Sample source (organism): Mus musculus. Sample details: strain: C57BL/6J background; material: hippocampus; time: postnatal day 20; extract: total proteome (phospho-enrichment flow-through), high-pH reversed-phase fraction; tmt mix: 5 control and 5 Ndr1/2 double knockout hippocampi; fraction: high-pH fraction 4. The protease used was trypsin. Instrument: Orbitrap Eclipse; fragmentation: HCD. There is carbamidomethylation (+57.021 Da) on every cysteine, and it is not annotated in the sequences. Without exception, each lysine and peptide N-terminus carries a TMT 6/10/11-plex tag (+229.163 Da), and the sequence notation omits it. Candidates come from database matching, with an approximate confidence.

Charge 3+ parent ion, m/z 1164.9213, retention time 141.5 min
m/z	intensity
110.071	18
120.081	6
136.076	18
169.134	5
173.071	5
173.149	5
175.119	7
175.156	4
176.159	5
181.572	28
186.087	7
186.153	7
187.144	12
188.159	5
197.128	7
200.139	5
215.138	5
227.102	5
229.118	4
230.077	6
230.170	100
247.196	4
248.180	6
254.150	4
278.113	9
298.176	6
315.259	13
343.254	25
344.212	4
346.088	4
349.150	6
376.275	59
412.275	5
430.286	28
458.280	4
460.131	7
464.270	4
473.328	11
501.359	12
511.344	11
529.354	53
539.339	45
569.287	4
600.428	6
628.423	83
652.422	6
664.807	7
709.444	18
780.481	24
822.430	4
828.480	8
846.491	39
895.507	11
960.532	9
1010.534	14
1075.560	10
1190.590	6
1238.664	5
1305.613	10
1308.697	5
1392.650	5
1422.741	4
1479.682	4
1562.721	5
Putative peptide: ISVVW[+31.9898]NDDDSSTLTIYNANIDDAGIYK
Reliability: very likely, 90%
Molecular formula: C148[13C]8H240N34[15N]2O54
Calculated monoisotopic mass: 3491.7350 Da
Mass error: +2.0 ppm
Share of listed intensity explained: 81%
Source protein: Neural cell adhesion molecule 1 (Ncam1, P13595)
Position in protein: 69-95
Observed mass: 3491.742 Da
Stretches of unproven order: T12-Y16, A18-I20
Interpreted peaks:
136.076 → imm. Y
186.087 → int. NA
187.144 → int. TL-CO
197.128 → int. TL-H2O
215.138 → int. TL
229.118 → int. ID
230.077 → int. ND
230.170 → tag ion
278.113 → int. YN
315.259 → a1
343.254 → b1
346.088 → int. DDD
349.150 → int. YNA
376.275 → y1
412.275 → b2-H2O
430.286 → b2
460.131 → int. NDDD
501.359 → a3
511.344 → b3-H2O
529.354 → b3
539.339 → y2
600.428 → a4
628.423 → b4
652.422 → y3
709.444 → y4
780.481 → y5
828.480 → b5-H2O
846.491 → b5
895.507 → y6
960.532 → b6
1010.534 → y7
1075.560 → b7
1190.590 → b8
1305.613 → b9
1308.697 → y10
1392.650 → b10
1422.741 → y11
1479.682 → b11
1562.721 → b12-H2O